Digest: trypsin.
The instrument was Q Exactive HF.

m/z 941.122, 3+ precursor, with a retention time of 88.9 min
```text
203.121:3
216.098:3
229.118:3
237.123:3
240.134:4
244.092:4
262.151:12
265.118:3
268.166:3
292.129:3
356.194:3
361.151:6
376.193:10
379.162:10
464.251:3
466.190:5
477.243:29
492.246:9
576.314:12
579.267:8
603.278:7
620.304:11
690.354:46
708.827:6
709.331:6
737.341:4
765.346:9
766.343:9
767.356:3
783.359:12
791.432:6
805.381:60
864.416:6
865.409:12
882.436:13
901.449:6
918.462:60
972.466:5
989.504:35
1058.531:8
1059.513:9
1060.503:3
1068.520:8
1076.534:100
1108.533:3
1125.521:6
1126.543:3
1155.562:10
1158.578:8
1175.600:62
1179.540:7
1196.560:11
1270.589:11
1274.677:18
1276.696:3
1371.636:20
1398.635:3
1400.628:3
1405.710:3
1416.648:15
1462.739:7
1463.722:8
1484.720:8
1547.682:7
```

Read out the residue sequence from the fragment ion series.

The precursor appears at m/z 941.122 with charge 3+; its neutral mass is 2820.344 Da.

y series from the C-terminal end, starting value H2O + H+ (19.018):
y2 262.151: +243.133 = a gap consistent with D + K, or R + S
y3 376.193: +114.042 = N
y4 477.243: +101.050 = T
y5 576.314: +99.071 = V
y6 690.354: +114.040 = N
y7 805.381: +115.027 = D
y8 918.462: +113.081 = L/I
y9 989.504: +71.042 = A
y10 1076.534: +87.030 = S
y11 1175.600: +99.066 = V
y12 1274.677: +99.077 = V
y13 1405.710: +131.033 = M
y14 1462.739: +57.029 = G
Interval from the last y ion to the full peptide (MH+): 1358.61 = a gap that this step does not resolve

Starting from a proton (1.007), the b series reads from the N-terminus:
b2 265.118: +264.111 = a gap consistent with T + Y
b3 379.162: +114.044 = N
b4 492.246: +113.084 = L/I
b5 620.304: +128.058 = Q
b7 882.436: +262.132 = a gap consistent with V + Y
b? 1125.521: +243.085 = a gap consistent with D + Q, or E + N, or G + W
b? 1196.560: +71.039 = A
b? 1416.648: +220.088 = a gap consistent with G + Y
b? 1547.682: +131.034 = M

b 1196.560 plus y 1462.739 differs from the neutral mass plus two protons by 163.06 = Y

Result: {264.111}NLQ{262.132}{243.085}AYGMVVSALDNVTN{243.133}, incomplete where a mass is shown. Leu and Ile weigh the same, so both are written L.

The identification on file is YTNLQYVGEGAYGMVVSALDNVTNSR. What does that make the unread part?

YT accounts for the 264.111 gap (calc. 264.111).
YV accounts for the 262.132 gap (calc. 262.132).
GEG accounts for the 243.085 gap (calc. 243.086).
SR accounts for the 243.133 gap (calc. 243.133).
Peptide mass: 2820.339 Da (calculated).

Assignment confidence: 0.99
Explained peaks:
ion	m/z
TN internal	216.10
LD internal	229.12
a2	237.12
GEG internal	244.09
y2	262.15
b2	265.12
QY internal	292.13
NLQ internal	356.19
b3-H2O	361.15
y3	376.19
b3	379.16
a4	464.25
y4	477.24
b4	492.25
y5	576.31
b5-NH3	603.28
b5	620.30
y6	690.35
b6-NH3	766.34
y7	805.38
b7-NH3	865.41
b7	882.44
y8	918.46
y9-NH3	972.47
y9	989.50
y10-H2O	1058.53
y10-NH3	1059.51
y10	1076.53
b10	1125.52
y11-NH3	1158.58
y11	1175.60
b11-NH3	1179.54
b11	1196.56
y12	1274.68
b13-H2O	1398.64
y13	1405.71
b13	1416.65
y14	1462.74
b14	1547.68
Apparently also in the isolation window: IGVELTDSNYVLLC[Carbamidomethyl]MR/2 at m/z 941.97, with y3 466.19, y6 791.43, y9 1155.56, y10 1270.59, y11 1371.64, y12 1484.72